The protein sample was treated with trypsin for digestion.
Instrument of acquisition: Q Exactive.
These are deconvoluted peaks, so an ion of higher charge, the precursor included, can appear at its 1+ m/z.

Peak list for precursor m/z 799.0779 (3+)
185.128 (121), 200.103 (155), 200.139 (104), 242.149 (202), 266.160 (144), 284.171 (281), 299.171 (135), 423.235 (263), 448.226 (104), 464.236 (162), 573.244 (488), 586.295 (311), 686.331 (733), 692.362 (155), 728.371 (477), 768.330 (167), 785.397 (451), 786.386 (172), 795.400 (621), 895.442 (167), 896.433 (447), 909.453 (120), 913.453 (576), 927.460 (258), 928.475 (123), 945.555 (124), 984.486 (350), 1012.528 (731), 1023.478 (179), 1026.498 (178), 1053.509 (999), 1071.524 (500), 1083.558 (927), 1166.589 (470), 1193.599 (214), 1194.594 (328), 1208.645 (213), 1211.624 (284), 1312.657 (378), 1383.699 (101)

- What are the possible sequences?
  TALHYAAAQGSLQAVQVLC(+57.02)EHK
Posterior probability: 99%

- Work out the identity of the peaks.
  int(AL) 185.13, int(AQ) 200.10, int(LQ) 242.15, y2-H2O 266.16, y2 284.17, int(QAV) 299.17, b4 423.24, y7-H2O^2 448.23, b9^2 464.24, y4 573.24, b5 586.30, y5 686.33, b14^2 692.36, b7 728.37, y6 785.40, y7-H2O 895.44, y7-NH3 896.43, b9-H2O 909.45, y7 913.45, b9 927.46, b10 984.49, y8 1012.53, b11-H2O 1053.51, b11 1071.52, y9 1083.56, b12-H2O 1166.59, y10-H2O 1193.60, y10-NH3 1194.59, y10 1211.62, b13 1312.66, b14 1383.70

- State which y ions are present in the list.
  y2, y4, y5, y6, y7, y8, y9 and y10.